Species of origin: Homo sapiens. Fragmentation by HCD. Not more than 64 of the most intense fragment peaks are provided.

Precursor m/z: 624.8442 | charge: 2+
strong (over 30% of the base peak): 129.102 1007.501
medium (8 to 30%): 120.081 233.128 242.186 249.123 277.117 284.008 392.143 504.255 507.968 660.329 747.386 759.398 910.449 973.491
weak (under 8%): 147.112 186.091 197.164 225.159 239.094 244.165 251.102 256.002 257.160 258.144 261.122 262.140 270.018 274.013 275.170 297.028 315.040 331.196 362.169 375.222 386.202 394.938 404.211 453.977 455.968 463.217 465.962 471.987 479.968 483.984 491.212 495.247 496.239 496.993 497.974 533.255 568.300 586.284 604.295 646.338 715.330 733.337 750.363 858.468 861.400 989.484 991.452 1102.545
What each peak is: 1007.501 = y8; 129.102 = y1-H2O; 504.255 = y8^2+; 747.386 = y6; 242.186 = b2; 910.449 = y7; 568.300 = y9^2+; 733.337 = PYTLEE internal; 495.247 = y8-H2O^2+; 362.169 = PYT internal; 646.338 = y5; 533.255 = y4; 989.484 = y8-H2O; 604.295 = PYTLE internal; 386.202 = y3-H2O; 275.170 = y2; 147.112 = y1; 404.211 = y3; 258.144 = y2-NH3; 225.159 = b2-NH3; 257.160 = y2-H2O
Putative peptide: LKPYTLEEQK
Estimated probability: 0.99
PTMs: none
Chemical formula: C57H93N13O18
Precursor mass error: -1.8 ppm
Matched intensity: 58%
Bond coverage: 9 of 9
From protein: Sodium/potassium-transporting ATPase subunit beta-3 (ATP1B3, P54709)
Organism: Homo sapiens
Precursor neutral mass: 1247.674 Da
Stretches of unproven order: none